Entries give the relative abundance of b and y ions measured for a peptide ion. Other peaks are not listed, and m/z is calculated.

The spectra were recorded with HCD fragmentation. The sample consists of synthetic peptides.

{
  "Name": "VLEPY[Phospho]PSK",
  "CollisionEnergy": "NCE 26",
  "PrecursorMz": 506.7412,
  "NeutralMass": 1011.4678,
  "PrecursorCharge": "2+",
  "mz_array": [913.407, 800.323, 671.280, 574.227, 457.207, 400.665, 342.202, 336.144, 331.198, 213.160, 147.113],
  "intensity_array": [10, 14, 100, 3, 5, 3, 14, 10, 15, 66, 2],
  "label": ["y7", "y6", "y5", "y4", "y7^2", "y6^2", "b3", "y5^2", "y3", "b2", "y1"]
}

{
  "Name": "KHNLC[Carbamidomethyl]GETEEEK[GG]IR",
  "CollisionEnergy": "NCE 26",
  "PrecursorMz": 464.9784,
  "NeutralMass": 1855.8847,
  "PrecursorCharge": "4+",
  "mz_array": [1198.516, 1069.473, 1018.516, 940.431, 917.469, 839.383, 788.426, 785.352, 682.809, 664.283, 659.383, 653.319, 602.794, 599.761, 574.283, 535.240, 530.341, 523.904, 509.762, 493.288, 470.719, 459.238, 455.542, 420.195, 394.717, 380.204, 330.195, 327.163, 288.203, 266.161, 265.674, 247.148, 175.119],
  "intensity_array": [5, 8, 5, 7, 6, 17, 43, 9, 16, 28, 63, 8, 23, 65, 10, 100, 87, 15, 18, 10, 78, 7, 5, 36, 7, 16, 8, 18, 97, 9, 20, 11, 44],
  "label": ["b10", "b9", "y7", "b8", "y6", "b7", "y5", "b12^2", "y10^2", "b11^2", "y4", "b5", "y9^2", "b10^2", "y8^2", "b9^2", "y3", "b12^3", "y7^2", "b4", "b8^2", "y6^2", "y10^3", "b7^2", "y5^2", "b3", "y4^2", "b5^2", "y2", "b2", "y3^2", "b4^2", "y1"]
}

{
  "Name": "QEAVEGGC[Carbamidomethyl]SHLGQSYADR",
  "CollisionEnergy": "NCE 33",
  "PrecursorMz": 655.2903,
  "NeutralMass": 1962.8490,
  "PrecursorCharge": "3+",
  "mz_array": [1407.607, 1133.533, 1046.501, 918.402, 909.442, 853.881, 818.363, 796.358, 768.828, 739.337, 704.307, 675.796, 647.286, 613.267, 611.278, 567.270, 524.246, 523.754, 428.214, 361.183, 329.146, 290.146, 258.108, 175.119],
  "intensity_array": [3, 10, 14, 4, 50, 22, 17, 100, 59, 11, 65, 13, 7, 3, 22, 10, 17, 18, 2, 9, 18, 5, 22, 36],
  "label": ["y13", "y10", "y9", "y17^2", "y8", "y16^2", "y15^2", "y7", "y14^2", "y6", "y13^2", "y12^2", "y11^2", "b12^2", "y5", "y10^2", "y4", "y9^2", "b4", "y3", "b3", "y2", "b2", "y1"]
}

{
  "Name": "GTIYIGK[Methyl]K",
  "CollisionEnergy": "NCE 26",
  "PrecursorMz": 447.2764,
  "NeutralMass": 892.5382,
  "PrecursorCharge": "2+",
  "mz_array": [735.476, 622.392, 548.308, 459.329, 435.224, 418.766, 368.242, 346.245, 311.700, 289.223, 272.160, 159.076, 147.113],
  "intensity_array": [24, 100, 1, 44, 8, 8, 41, 27, 7, 2, 9, 11, 5],
  "label": ["y6", "y5", "b5", "y4", "b4", "y7^2", "y6^2", "y3", "y5^2", "y2", "b3", "b2", "y1"]
}

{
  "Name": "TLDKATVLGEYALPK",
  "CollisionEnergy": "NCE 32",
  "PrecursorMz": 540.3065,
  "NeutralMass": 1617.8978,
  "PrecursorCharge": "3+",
  "mz_array": [1161.651, 1090.614, 1028.562, 989.567, 899.520, 890.498, 842.498, 777.414, 729.414, 720.393, 702.890, 688.377, 645.377, 630.346, 591.350, 529.298, 458.261, 445.753, 428.287, 365.211, 357.250, 330.166, 315.676, 296.179, 244.166, 215.139, 147.113],
  "intensity_array": [4, 3, 5, 2, 3, 24, 3, 97, 49, 16, 7, 1, 2, 28, 32, 11, 3, 6, 15, 3, 19, 4, 2, 5, 100, 19, 10],
  "label": ["y11", "y10", "b10", "y9", "b9", "y8", "b8", "y7", "b7", "y6", "y13^2", "b13^2", "y12^2", "b6", "y5", "b5", "b4", "y8^2", "y4", "b7^2", "y3", "b3", "b6^2", "y5^2", "y2", "b2", "y1"]
}

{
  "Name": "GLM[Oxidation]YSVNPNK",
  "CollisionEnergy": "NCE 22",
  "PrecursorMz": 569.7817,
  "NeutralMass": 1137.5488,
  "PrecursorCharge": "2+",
  "mz_array": [992.451, 968.451, 821.415, 781.355, 667.312, 658.352, 571.320, 568.244, 541.271, 484.729, 481.212, 472.251, 358.208, 318.148, 261.156, 171.113, 147.113],
  "intensity_array": [1, 21, 65, 7, 4, 33, 15, 7, 5, 100, 7, 20, 27, 37, 2, 13, 3],
  "label": ["b9", "y8", "y7", "b7", "b6", "y6", "y5", "b5", "y9^2", "y8^2", "b4", "y4", "y3", "b3", "y2", "b2", "y1"]
}

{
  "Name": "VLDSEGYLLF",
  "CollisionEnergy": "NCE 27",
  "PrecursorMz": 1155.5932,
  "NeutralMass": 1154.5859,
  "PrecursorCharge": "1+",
  "mz_array": [990.514, 877.430, 828.414, 764.346, 741.382, 601.283, 555.318, 544.261, 415.219, 392.254, 328.187, 279.170, 213.160, 166.086],
  "intensity_array": [23, 86, 2, 100, 2, 26, 3, 12, 6, 3, 10, 12, 7, 1],
  "label": ["b9", "b8", "y7", "b7", "y6", "b6", "y4", "b5", "b4", "y3", "b3", "y2", "b2", "y1"]
}